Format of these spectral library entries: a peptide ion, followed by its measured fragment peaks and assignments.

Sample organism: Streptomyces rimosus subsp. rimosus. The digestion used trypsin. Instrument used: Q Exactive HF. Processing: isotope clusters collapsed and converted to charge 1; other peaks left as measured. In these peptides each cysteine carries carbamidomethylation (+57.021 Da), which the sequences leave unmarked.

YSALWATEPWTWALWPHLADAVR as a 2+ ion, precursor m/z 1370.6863
233.092  2 "b2-18";
304.129  8 "b3-18";
322.139  7 "b3";
345.225  9 "y3";
371.206  2 "ALW internal";
407.229  4 "a4";
435.224  4 "b4";
511.267  2;
529.279  3;
531.290  5 "y5";
593.307  4 "a5";
621.303  5 "b5";
644.375  3 "y6";
647.309  3;
692.340  5 "b6";
718.340  3;
755.389  3 "PWTWAL internal";
775.376  3 "b7-18";
781.434  3 "y7";
861.458  2 "y14(2+)";
878.485  53 "y8";
904.421  5 "b8-18";
922.436  4 "b8";
1064.564  21 "y9";
1177.649  13 "y10";
1248.686  14 "y11";
1434.764  14 "y12";
1474.724  3;
1535.812  10 "y13";
1721.889  5 "y14";
1801.923  3 "y15-17";
1818.946  100 "y15";
1929.974  3 "y16-18";
1947.990  11 "y16";
1948.967  2;
2049.050  8 "y17";
2120.075  15 "y18";
2122.057  3;
2306.150  7 "y19";
2740.363  4 "precursor"
P(correct): 0.99